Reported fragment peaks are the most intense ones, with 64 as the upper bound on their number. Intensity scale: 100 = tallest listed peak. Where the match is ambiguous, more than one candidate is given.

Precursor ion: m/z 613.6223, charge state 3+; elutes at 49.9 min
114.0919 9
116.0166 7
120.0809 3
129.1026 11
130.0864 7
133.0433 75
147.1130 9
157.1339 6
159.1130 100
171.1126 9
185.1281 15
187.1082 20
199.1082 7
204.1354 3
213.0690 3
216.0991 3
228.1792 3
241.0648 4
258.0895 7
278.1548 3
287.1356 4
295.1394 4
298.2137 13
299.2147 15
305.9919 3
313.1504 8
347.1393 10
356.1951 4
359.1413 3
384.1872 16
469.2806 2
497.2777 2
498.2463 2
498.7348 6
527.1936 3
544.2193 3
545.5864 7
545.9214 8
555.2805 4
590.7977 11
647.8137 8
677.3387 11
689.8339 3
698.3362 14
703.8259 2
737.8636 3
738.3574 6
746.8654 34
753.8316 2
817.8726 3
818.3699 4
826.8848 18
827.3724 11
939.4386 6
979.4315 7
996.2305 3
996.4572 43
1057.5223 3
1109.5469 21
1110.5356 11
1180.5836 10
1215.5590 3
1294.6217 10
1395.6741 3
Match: SVC(+57.02)PTNALGFDRENMK [secure, 99%]
Modifications: carbamidomethylation on C3 | Formula: C76H123N23O26S2 | Precursor error: -0.0 ppm | Matched intensity: 82% | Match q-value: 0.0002 | Precursor neutral mass: 1837.845 Da | Order taken from the database: S1-V2, F10-D11, R12-N14
Peak identities: {"imm. F": 120.0809, "y1-H2O": 129.1026, "y1-NH3": 130.0864, "imm. C(cam)": 133.0433, "y1": 147.1130, "internal AL-CO": 157.1339, "a2": 159.1130, "internal LG": 171.1126, "internal AL": 185.1281, "b2": 187.1082, "internal PT": 199.1082, "internal TN": 216.0991, "internal C(+57.02)P": 258.0895, "y2": 278.1548, "internal TNA": 287.1356, "internal PTN-H2O": 295.1394, "internal PTN": 313.1504, "b3": 347.1393, "internal NALG": 356.1951, "internal C(+57.02)PT": 359.1413, "internal PTNA": 384.1872, "y13³⁺": 498.2463, "y8²⁺": 498.7348, "y9²⁺": 555.2805, "y10²⁺": 590.7977, "y11²⁺": 647.8137, "y5": 677.3387, "y12-NH3²⁺": 689.8339, "y12²⁺": 698.3362, "y13-H2O²⁺": 737.8636, "y13-NH3²⁺": 738.3574, "y13²⁺": 746.8654, "y14-H2O²⁺": 817.8726, "y14-NH3²⁺": 818.3699, "y14²⁺": 826.8848, "y7": 939.4386, "y8-NH3": 979.4315, "y8": 996.4572, "y9": 1109.5469, "y10": 1180.5836, "y11": 1294.6217, "y12": 1395.6741}

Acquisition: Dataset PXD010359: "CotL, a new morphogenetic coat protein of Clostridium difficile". The sample was prepared from Clostridioides difficile 630. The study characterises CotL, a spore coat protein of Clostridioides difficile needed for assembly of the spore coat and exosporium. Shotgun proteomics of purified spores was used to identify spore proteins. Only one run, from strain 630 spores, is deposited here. Spore protein pellets in 8 M urea/100 mM NH4HCO3, sonicated, reduced (TCEP), alkylated (iodoacetamide), digested with Lys-C then trypsin, C18 desalted; nLC-1000 coupled to Q Exactive HF, DDA. Conditions of this sample: strain: 630; material: spores; extract: total spore proteins, urea 8 M. Peptides were produced with trypsin as the protease. Peptides were fragmented with HCD and the spectra were recorded on Q Exactive HF.